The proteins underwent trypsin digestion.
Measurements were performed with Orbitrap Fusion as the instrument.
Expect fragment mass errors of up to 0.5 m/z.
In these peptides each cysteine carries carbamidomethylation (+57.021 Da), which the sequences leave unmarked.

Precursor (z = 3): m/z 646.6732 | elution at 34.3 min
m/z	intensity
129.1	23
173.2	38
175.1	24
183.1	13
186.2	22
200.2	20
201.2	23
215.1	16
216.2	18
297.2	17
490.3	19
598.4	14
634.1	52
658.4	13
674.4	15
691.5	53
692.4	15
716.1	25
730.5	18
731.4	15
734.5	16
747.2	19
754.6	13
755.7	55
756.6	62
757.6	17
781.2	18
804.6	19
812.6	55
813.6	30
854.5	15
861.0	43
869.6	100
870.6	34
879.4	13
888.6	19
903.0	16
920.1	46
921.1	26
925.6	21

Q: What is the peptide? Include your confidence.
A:
#1 VTNLEDASEHIGEVLRR: high, 99%

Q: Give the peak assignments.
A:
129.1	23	none
173.2	38	a2
175.1	24	y1
183.1	13	b2-H2O
186.2	22	none
200.2	20	none
201.2	23	b2
215.1	16	none
216.2	18	none
297.2	17	b3-H2O
490.3	19	y8(2+)
598.4	14	y10(2+)
634.1	52	y11(2+) or b12(2+)
658.4	13	none
674.4	15	none
691.5	53	y12(2+)
692.4	15	none
716.1	25	none
730.5	18	none
731.4	15	none
734.5	16	none
747.2	19	none
754.6	13	none
755.7	55	y13(2+)
756.6	62	none
757.6	17	none
781.2	18	none
804.6	19	b15(2+)
812.6	55	y14(2+)
813.6	30	none
854.5	15	none
861.0	43	none
869.6	100	y15(2+)
870.6	34	none
879.4	13	none
888.6	19	none
903.0	16	none
920.1	46	y16(2+)
921.1	26	none
925.6	21	none

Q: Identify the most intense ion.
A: The signal at m/z 869.6 is annotated y15(2+): the last 15 residues (NLEDASEHIGEVLRR), charge 2+.

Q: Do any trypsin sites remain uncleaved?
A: 1, located after R16.

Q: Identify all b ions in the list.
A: b2 and b15.